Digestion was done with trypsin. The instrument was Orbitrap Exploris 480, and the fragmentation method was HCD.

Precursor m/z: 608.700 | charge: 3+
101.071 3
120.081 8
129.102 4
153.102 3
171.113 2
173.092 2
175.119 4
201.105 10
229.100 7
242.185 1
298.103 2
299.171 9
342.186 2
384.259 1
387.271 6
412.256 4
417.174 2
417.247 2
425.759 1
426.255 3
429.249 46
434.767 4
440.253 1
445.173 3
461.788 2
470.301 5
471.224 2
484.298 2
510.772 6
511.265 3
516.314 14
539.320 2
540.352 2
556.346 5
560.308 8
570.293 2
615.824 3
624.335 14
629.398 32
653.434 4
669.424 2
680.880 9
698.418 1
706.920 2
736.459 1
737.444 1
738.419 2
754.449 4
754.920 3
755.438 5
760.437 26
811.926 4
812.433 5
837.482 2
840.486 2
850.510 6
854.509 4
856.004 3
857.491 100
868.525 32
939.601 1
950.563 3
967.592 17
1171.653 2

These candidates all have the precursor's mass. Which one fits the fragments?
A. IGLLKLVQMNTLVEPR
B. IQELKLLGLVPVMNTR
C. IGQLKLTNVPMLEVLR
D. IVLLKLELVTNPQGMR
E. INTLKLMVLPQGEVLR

C. Matched ions (b and y): 3 for A, 2 for B, 19 for C, 2 for D and 4 for E.

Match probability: 0.99
Peak labels: [(175.119, "y1"), (387.271, "y3"), (516.314, "y4"), (629.398, "y5"), (760.437, "y6"), (857.491, "y7"), (429.249, "y7(2+)"), (1171.653, "y10"), (706.920, "y12(2+)"), (856.004, "y15(2+)"), (171.113, "b2"), (299.171, "b3"), (412.256, "b4"), (540.352, "b5"), (653.434, "b6"), (868.525, "b8"), (434.767, "b8(2+)"), (967.592, "b9"), (484.298, "b9(2+)"), (754.449, "y13-H2O(2+)"), (153.102, "b2-H2O"), (850.510, "b8-H2O"), (425.759, "b8-H2O(2+)"), (426.255, "b8-NH3(2+)"), (950.563, "b9-NH3"), (384.259, "a4"), (939.601, "a9"), (201.105, "internal PM-CO"), (229.100, "internal PM"), (242.185, "internal LK"), (342.186, "internal PML"), (471.224, "internal PMLE"), (570.293, "internal PMLEV"), (101.071, "imm. Q")]